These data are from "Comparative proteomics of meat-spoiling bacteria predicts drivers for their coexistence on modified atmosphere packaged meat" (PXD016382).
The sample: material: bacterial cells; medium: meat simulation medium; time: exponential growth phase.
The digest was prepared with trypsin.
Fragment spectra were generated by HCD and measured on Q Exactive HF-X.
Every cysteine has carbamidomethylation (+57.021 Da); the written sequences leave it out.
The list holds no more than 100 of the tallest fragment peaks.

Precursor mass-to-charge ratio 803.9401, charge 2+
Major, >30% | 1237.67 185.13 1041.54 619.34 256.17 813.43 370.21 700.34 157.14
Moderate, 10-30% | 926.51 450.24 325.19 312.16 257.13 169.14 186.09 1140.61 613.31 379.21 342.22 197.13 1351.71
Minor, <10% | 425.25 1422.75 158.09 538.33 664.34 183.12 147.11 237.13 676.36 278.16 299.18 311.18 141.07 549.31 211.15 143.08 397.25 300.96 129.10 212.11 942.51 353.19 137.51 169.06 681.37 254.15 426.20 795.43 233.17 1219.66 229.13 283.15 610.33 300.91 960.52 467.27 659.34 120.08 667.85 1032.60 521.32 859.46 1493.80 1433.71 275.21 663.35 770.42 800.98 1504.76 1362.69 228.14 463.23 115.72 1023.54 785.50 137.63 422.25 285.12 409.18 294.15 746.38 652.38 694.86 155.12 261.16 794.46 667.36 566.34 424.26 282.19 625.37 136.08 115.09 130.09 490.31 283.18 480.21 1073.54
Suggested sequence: IAANPVDILSYATMK
Estimated confidence: 99%
Molecular formula: C72H119N17O22S
Calculated mass: 1605.8436 Da
Mass error: +13.7 ppm
Matched intensity: 81%
Bond coverage: 13 of 14
From protein: L-lactate dehydrogenase (ldh, A0A2X0QQL6)
Organism: Brochothrix thermosphacta
Termini: one end was not made by the enzyme
Fragment assignments: internal AA-CO at 115.09; y1-H2O at 129.10; y1-NH3 at 130.09; imm Y at 136.08; internal AA at 143.08; y1 at 147.11; a2 at 157.14; internal AN-CO at 158.09; internal PV-CO at 169.14; b2 at 185.13; internal AN at 186.09; internal PV at 197.13; internal NP at 212.11; b3 at 256.17; internal AAN at 257.13; y2 at 278.16; internal ANP at 283.15; internal NPV at 311.18; internal PVD at 312.16; a4 at 342.22; b4-NH3 at 353.19; b4 at 370.21; y3 at 379.21; internal PVDI at 425.25; y4 at 450.24; b5 at 467.27; internal PVDIL at 538.33; b6-NH3 at 549.31; b6 at 566.34; y11-H2O^2 at 610.33; y5 at 613.31; y11^2 at 619.34; internal PVDILS at 625.37; b7-H2O at 663.35; b7-NH3 at 664.34; y12-H2O^2 at 667.36; y12-H2O^2 iso1 at 667.85; y12^2 at 676.36; y6 at 700.34; p-NH3^2 at 795.43; y7 at 813.43; y8 at 926.51; y9 at 1041.54; y10 at 1140.61; y11-H2O at 1219.66; y11 at 1237.67; y12 at 1351.71; y13 at 1422.75